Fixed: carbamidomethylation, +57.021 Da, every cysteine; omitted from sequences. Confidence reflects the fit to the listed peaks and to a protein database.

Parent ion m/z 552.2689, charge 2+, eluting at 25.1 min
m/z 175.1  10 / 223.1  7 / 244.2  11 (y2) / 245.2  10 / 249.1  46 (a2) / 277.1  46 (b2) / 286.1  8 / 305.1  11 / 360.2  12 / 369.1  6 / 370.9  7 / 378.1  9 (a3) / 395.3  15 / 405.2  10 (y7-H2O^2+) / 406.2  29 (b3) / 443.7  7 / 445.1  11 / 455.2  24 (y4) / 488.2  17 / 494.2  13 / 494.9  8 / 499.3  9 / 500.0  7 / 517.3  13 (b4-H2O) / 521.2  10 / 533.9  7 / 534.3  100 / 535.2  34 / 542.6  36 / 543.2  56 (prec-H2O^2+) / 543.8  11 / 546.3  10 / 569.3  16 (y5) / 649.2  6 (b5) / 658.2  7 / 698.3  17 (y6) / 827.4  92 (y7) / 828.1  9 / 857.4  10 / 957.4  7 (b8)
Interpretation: YIEENPNPK
Probability: 99%
Formula: C49H74N12O17
Calculated mass: 1102.5295 Da
Explained intensity: 50%
Source protein: Anaphase-promoting complex subunit 4 WD40 domain-containing protein (AB1Y20_016554, A0AB34IA41)
Residues: 682-690
Protein's organism: Prymnesium parvum
Measured neutral mass: 1102.523 Da

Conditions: The sample originates from Prymnesium parvum. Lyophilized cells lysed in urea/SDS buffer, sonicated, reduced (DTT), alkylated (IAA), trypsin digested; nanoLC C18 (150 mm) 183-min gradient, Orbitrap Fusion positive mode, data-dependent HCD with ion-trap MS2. Conditions of this sample: strain: 12B1; material: lyophilized cell pellet; extract: tryptic peptides (urea/SDS lysate). Enzyme: trypsin. The peptide ions were fragmented by CID; the mass spectrometer was Orbitrap Fusion. Fragment tolerance: 0.5 m/z.